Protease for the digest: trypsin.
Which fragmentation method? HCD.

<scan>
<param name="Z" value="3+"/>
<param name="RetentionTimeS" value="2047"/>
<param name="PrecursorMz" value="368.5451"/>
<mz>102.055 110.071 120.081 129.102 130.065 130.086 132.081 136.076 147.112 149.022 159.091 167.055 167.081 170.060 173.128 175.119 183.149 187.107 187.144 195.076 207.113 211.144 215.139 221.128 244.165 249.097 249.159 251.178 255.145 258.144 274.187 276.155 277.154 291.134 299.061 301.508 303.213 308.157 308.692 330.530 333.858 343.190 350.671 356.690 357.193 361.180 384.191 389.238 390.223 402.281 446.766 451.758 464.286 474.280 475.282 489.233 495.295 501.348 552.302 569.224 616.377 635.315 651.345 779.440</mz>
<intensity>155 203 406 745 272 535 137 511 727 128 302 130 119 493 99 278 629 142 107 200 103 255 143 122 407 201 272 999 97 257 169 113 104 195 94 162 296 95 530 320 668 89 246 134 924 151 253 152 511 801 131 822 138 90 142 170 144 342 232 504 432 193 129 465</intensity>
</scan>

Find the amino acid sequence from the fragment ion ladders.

The uncharged mass of the precursor at m/z 368.5451 (3+) is 1102.613 Da.

Stepping through the y ions from the C-terminus, beginning from water plus a proton (19.018):
y1 147.112: +128.094 = K
y2 303.213: +156.101 = R
y3 402.281: +99.068 = V
y4 501.348: +99.067 = V
y5 616.377: +115.029 = D
y6 779.440: +163.063 = Y
From: last y ion; to: whole peptide (MH+); difference: 324.18 = a gap, left open

Partial sequence: [324.18 Da]YDVVRK.

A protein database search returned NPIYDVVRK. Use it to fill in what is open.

NPI weighs 324.180, for the gap of 324.18.
Total: 1102.613 Da calculated, 1102.613 Da from the precursor.

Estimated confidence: confident, 99%
Assignments:
251.178,y4++
402.281,y3
129.102,y1-H2O
147.112,y1
130.086,y1-NH3
308.692,y5++
136.076,imm Y
390.223,y6++
779.440,y6
616.377,y5
501.348,y4
330.530,y8+++
303.213,y2
195.076,b2-NH3
489.233,int PIYD
495.295,y8++
446.766,y7++
308.157,b3-NH3